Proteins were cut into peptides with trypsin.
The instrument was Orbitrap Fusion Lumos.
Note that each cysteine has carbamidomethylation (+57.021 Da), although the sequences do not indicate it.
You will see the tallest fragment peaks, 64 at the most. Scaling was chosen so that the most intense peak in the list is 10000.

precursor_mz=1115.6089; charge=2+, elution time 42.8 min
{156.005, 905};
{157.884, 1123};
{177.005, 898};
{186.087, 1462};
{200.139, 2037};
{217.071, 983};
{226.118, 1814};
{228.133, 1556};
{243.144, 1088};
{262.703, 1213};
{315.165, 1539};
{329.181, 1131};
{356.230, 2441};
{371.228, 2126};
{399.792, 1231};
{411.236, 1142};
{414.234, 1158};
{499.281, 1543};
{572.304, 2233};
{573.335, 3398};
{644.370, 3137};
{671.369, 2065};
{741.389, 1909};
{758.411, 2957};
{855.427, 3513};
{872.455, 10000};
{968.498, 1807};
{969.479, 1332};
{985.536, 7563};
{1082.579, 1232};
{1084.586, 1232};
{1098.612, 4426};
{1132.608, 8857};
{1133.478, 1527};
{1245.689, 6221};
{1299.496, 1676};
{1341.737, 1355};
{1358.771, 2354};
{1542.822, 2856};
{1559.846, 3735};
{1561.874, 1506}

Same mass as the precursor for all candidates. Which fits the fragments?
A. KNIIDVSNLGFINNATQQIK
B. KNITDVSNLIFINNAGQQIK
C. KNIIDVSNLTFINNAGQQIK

Candidate B: KNITDVSNLIFINNAGQQIK.

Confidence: 99%
Peak labels: 872.455 b8; 1132.608 y10; 985.536 b9; 1245.689 b11; 1098.612 b10; 1559.846 y14; 855.427 b8-NH3; 573.335 y5; 644.370 y6; 758.411 b7; 1542.822 y14-NH3; 356.230 b3; 1358.771 b12; 572.304 b5; 371.228 y3-NH3; 671.369 b6; 200.139 int. NI-CO; 741.389 b7-NH3; 226.118 b2-NH3; 968.498 b9-NH3; 228.133 int. NI; 499.281 y4-NH3; 315.165 int. SNL; 186.087 int. NA; 1341.737 b12-NH3; 414.234 int. VSNL; 329.181 int. NIT; 243.144 b2